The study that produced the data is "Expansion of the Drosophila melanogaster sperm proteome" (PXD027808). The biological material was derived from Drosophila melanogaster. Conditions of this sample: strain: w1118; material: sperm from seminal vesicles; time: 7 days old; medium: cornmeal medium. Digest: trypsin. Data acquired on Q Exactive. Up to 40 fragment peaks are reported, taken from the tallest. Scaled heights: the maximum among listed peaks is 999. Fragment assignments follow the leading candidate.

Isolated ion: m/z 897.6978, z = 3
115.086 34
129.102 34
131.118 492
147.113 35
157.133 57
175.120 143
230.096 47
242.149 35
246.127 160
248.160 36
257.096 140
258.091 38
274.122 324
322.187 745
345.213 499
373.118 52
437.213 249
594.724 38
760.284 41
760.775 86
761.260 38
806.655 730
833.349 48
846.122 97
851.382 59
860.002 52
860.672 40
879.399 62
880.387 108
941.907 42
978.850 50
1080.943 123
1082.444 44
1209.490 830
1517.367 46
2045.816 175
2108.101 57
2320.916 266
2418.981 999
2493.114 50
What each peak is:
mz,ion
147.113,y1
248.160,y2
345.213,y3
941.907,y15++
1080.943,y17++
2320.916,y18
1209.490,y19++
806.655,y19+++
860.002,y20+++
274.122,b2
129.102,y1-H2O
246.127,a2
373.118,internal PC(cam)D
Candidate: LC(cam)PC(cam)DYC(cam)EDEFDREC(cam)PTVPTK (prob. 0.90)
PTMs: carbamidomethylation on C2, carbamidomethylation on C4, carbamidomethylation on C7 and carbamidomethylation on C15
Mass error: -1.5 ppm
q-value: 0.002
Observed mass: 2690.072 Da
Stretches of unproven order: D5-Y6, C7-V18